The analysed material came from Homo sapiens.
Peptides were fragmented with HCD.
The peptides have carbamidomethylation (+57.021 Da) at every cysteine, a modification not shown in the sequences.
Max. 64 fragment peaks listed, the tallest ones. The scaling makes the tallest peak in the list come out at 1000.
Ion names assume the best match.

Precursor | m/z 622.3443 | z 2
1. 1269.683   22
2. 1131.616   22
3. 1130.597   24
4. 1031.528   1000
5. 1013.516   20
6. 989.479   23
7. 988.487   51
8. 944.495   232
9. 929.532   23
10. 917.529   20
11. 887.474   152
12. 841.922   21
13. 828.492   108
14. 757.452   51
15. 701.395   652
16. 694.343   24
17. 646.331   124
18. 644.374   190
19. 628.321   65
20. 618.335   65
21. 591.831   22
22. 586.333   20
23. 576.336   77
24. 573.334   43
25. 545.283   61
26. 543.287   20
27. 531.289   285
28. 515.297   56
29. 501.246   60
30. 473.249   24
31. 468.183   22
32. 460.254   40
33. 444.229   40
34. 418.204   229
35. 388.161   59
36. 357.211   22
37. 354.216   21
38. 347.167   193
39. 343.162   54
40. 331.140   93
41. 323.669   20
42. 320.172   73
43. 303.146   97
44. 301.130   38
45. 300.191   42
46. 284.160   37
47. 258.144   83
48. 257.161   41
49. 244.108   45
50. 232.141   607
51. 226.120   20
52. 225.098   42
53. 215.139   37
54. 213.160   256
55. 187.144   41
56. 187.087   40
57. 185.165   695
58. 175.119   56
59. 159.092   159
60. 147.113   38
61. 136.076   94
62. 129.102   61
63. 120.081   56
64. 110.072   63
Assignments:
m/z 159.092: immonium W
m/z 175.119: y_1
m/z 185.165: a_2
m/z 213.160: b_2
m/z 232.141: y_2
m/z 244.108: internal-GW
m/z 300.191: b_3
m/z 301.130: internal-GWG
m/z 331.140: internal-SGW
m/z 347.167: y_3
m/z 357.211: b_4
m/z 388.161: internal-SGWG
m/z 418.204: y_4
m/z 515.297: a_5
m/z 531.289: y_5
m/z 543.287: b_5
m/z 644.374: y_6
m/z 701.395: y_7
m/z 887.474: y_8
m/z 944.495: y_9
m/z 1013.516: y_10-H2O
m/z 1031.528: y_10
m/z 1130.597: y_11
Top candidate: LVSGWGLLAN[+0.9840]GR
Reliability: almost certain, 99%
Monoisotopic mass: 1242.6721 Da | Precursor error: +1.6 ppm | Matched intensity: 72% | Source protein: Kallikrein-4 (KLK4, Q9Y5K2) | Location: 149-160 | Measured neutral mass: 1242.674 Da | Residues whose order the peaks leave open: none